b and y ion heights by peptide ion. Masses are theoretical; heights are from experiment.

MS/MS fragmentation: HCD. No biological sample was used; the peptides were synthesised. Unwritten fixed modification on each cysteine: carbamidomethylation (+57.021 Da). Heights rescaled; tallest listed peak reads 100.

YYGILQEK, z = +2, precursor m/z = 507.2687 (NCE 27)
147.113;1 (y1)
276.155;4 (y2)
327.134;11 (b2)
384.155;8 (b3)
404.214;5 (y3)
425.737;2 (y7^2+)
517.298;16 (y4)
630.382;4 (y5)
687.404;100 (y6)
850.467;26 (y7)

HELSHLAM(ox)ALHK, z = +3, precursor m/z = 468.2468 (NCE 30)
147.113;44 (y1)
267.109;31 (b2)
284.172;31 (y2)
302.646;100 (b5^2+)
343.686;5 (y6^2+)
359.188;47 (b6^2+)
380.193;7 (b3)
394.706;32 (b7^2+)
397.256;2 (y3)
400.228;7 (y7^2+)
467.225;27 (b4)
503.742;46 (b9^2+)
512.274;10 (y9^2+)
560.284;7 (b10^2+)
568.816;12 (y10^2+)
604.284;60 (b5)
615.328;26 (y5)
628.814;8 (b11^2+)
633.337;17 (y11^2+)
686.365;48 (y6)
717.368;6 (b6)
788.405;5 (b7)
799.449;16 (y7)
935.440;2 (b8)
1006.477;7 (b9)
1023.540;4 (y9)
1119.562;13 (b10)

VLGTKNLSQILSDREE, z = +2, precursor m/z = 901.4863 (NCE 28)
148.060;2 (y1)
213.160;18 (b2)
270.181;11 (b3)
277.103;1 (y2)
371.229;18 (b4)
433.204;33 (y3)
499.324;14 (b5)
548.231;10 (y4)
613.367;21 (b6)
635.263;44 (y5)
716.376;32 (y12^2+)
726.451;30 (b7)
748.347;40 (y6)
763.438;9 (b14^2+)
766.899;23 (y13^2+)
795.410;100 (y14^2+)
813.483;7 (b8)
827.960;23 (b15^2+)
851.952;46 (y15^2+)
861.431;25 (y7)
941.541;9 (b9)
989.490;22 (y8)
1054.625;12 (b10)
1076.522;66 (y9)
1167.710;11 (b11)
1189.606;29 (y10)
1254.742;3 (b12)
1303.649;70 (y11)
1369.769;8 (b13)
1431.744;12 (y12)
1532.792;3 (y13)
1589.813;11 (y14)

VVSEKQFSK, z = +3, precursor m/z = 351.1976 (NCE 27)
147.113;13 (y1)
199.144;11 (b2)
234.145;9 (y2)
319.187;7 (y5^2+)
381.213;12 (y3)
383.708;4 (y6^2+)
427.224;100 (y7^2+)
476.759;40 (y8^2+)
509.272;15 (y4)
637.367;31 (y5)
766.409;12 (y6)
853.441;18 (y7)

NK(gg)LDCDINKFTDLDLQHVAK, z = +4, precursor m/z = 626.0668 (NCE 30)
147.113;40 (y1)
218.150;39 (y2)
227.642;10 (y4^2+)
291.672;3 (y5^2+)
317.218;25 (y3)
348.214;57 (y6^2+)
357.188;100 (b2)
405.727;20 (y7^2+)
430.682;7 (b6^2+)
454.277;66 (y4)
462.269;48 (y8^2+)
470.272;40 (b3)
472.261;5 (y12^3+)
510.275;9 (y13^3+)
519.783;17 (y9^2+)
547.970;14 (y14^3+)
570.306;21 (y10^2+)
582.336;63 (y5)
585.299;20 (b4)
608.293;12 (b9^2+)
639.656;35 (y16^3+)
640.644;6 (b15^3+)
643.841;30 (y11^2+)
677.998;58 (y17^3+)
681.827;8 (b10^2+)
695.420;58 (y6)
707.888;23 (y12^2+)
715.693;87 (y18^3+)
729.016;10 (b17^3+)
732.351;13 (b11^2+)
762.039;8 (b18^3+)
764.910;34 (y13^2+)
785.718;10 (b19^3+)
789.865;62 (b12^2+)
796.406;24 (y19^3+)
810.447;84 (y7)
821.452;17 (y14^2+)
846.406;16 (b13^2+)
860.357;32 (b6)
878.965;23 (y15^2+)
903.920;42 (b14^2+)
923.531;19 (y8)
958.980;26 (y16^2+)
960.462;12 (b15^2+)
973.441;15 (b7)
1016.494;31 (y17^2+)
1024.491;9 (b16^2+)
1038.558;20 (y9)
1087.484;6 (b8)
1139.605;15 (y10)
1286.674;9 (y11)